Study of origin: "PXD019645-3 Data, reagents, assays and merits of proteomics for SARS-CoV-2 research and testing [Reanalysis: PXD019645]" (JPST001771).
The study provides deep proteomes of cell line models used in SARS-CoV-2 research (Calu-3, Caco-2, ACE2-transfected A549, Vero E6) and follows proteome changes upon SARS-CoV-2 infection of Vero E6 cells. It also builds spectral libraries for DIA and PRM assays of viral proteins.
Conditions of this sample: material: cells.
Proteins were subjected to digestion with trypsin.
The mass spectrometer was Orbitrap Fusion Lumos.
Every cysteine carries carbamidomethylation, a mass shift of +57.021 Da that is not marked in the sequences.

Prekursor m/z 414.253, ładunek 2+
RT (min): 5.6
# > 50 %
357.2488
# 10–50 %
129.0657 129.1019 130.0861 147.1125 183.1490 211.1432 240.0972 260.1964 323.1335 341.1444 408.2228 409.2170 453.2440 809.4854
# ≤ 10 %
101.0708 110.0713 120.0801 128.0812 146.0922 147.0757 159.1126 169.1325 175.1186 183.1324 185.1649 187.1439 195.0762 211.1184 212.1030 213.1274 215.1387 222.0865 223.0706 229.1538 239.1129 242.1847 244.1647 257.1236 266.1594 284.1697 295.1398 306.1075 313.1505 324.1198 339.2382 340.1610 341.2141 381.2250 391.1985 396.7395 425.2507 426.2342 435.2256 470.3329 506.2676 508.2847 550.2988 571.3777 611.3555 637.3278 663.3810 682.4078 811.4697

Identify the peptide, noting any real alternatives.
1. QQTIPLK (prob. 99%)

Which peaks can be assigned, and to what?
101.07 = a1 | 129.10 = y1-H2O | 130.09 = y1-NH3 | 147.11 = y1 | 183.15 = internal IP-CO | 187.14 = internal TI-CO | 211.14 = internal IP | 215.14 = internal TI | 239.11 = b2-H2O | 240.10 = b2-NH3 | 242.18 = y2-H2O | 257.12 = b2 | 260.20 = y2 | 339.24 = y3-H2O | 340.16 = b3-H2O | 341.14 = b3-NH3 | 341.21 = y6-H2O++ | 357.25 = y3 | 453.24 = b4-H2O | 470.33 = y4 | 550.30 = b5-H2O | 571.38 = y5 | 663.38 = b6-H2O | 682.41 = y6-NH3

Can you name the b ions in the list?
b2.

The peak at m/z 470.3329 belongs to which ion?
mz=470.3329; ion=y4; description=the last 4 residues (IPLK), charge 1+

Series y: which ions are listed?
y1, y2, y3, y4 and y5.

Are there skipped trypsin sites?
No missed sites.